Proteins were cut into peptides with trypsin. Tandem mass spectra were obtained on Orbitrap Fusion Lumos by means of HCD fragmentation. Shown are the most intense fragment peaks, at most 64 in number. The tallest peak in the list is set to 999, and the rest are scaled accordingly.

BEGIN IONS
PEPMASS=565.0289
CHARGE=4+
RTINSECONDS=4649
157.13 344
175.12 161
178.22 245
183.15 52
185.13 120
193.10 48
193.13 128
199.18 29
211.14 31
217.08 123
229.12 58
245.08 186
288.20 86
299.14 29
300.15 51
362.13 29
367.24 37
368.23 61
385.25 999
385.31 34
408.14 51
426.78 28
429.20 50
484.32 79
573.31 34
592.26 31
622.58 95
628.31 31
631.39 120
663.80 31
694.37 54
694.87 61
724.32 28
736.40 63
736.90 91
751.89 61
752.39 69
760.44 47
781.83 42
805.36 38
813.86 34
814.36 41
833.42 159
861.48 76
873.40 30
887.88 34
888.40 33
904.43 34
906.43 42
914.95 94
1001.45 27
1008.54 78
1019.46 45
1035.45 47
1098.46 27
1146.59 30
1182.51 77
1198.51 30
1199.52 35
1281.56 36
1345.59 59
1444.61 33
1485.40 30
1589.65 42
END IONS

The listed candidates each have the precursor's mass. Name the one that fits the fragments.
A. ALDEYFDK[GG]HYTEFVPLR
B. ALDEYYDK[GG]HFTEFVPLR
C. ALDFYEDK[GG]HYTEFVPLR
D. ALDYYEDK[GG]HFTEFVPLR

B - ALDEYYDK[GG]HFTEFVPLR.

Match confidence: 0.99
Fragment annotation: 157.13 [a2]; 175.12 [y1]; 183.15 [internal PL-CO]; 185.13 [b2]; 193.13 [y3++]; 211.14 [internal PL]; 217.08 [internal DE-CO]; 229.12 [internal LD]; 245.08 [internal DE]; 288.20 [y2]; 300.15 [b3]; 367.24 [y3-H2O]; 368.23 [y3-NH3]; 385.25 [y3]; 408.14 [internal DEY]; 429.20 [b4]; 484.32 [y4]; 573.31 [y9++]; 592.26 [b5]; 628.31 [internal K[GG]HFT]; 631.39 [y5]; 694.37 [y10++]; 694.87 [y10++ isotope]; 751.89 [y11++]; 752.39 [y11++ isotope]; 760.44 [y6]; 813.86 [b12++]; 814.36 [b12++ isotope]; 833.42 [y12++]; 861.48 [y7]; 906.43 [y13-NH3++]; 914.95 [y13++]; 1008.54 [y8]